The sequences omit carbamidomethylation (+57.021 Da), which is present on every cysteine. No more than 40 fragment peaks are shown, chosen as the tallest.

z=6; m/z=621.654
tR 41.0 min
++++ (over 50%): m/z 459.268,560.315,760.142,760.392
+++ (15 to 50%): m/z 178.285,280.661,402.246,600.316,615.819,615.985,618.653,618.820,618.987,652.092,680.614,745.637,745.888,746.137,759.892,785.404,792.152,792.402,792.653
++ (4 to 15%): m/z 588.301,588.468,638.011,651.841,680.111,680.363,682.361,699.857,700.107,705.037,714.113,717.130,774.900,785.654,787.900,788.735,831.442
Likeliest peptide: LAHQERPTAGSTLWLHLAENQLHLFDGETGQRV [90%]
PTMs: none
Chemical formula: C164H254N50O50
Monoisotopic mass: 3723.8870 Da
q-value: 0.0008
Organism: Escherichia coli
Precursor neutral mass: 3723.880 Da
Labelled peaks: 402.25 -> y3; 459.27 -> y4; 560.32 -> y5; 280.66 -> y5²⁺; 774.90 -> b14²⁺; 831.44 -> b15²⁺; 600.32 -> b16³⁺; 638.01 -> b17³⁺; 785.40 -> b21³⁺; 618.65 -> precursor-H2O⁶⁺; 618.82 -> precursor-NH3⁶⁺; 618.99 -> precursor-NH3⁶⁺ 13C

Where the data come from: The sample was taken from Escherichia coli. The study develops and validates false-discovery-rate estimation for protein-protein interactions identified by crosslinking mass spectrometry in E. coli. In this dataset, complexes affinity-purified from E. coli K12 strains with endogenously SPA-tagged RpoB, NusG or YacL were crosslinked with the photoactivatable crosslinker sulfo-SDA. Crosslinked peptides were separated by size exclusion and acquired per fraction in duplicate injections to map the binding site of YacL on RNA polymerase. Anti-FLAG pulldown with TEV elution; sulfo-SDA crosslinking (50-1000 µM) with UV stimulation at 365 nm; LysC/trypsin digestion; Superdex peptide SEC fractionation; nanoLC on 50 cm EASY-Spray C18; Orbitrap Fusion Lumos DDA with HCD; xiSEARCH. Recorded for this sample: run type: fraction series; strain: K12; material: affinity pull-down eluate from cell lysate; genotype: SPA-tagged nusG; treatment: anti-FLAG pull-down, bait NusG; extract: sulfo-SDA crosslinked tryptic peptides, peptide size exclusion fraction; fraction: SEC fraction 05. Cleaved with trypsin. The instrument used was Orbitrap Fusion Lumos.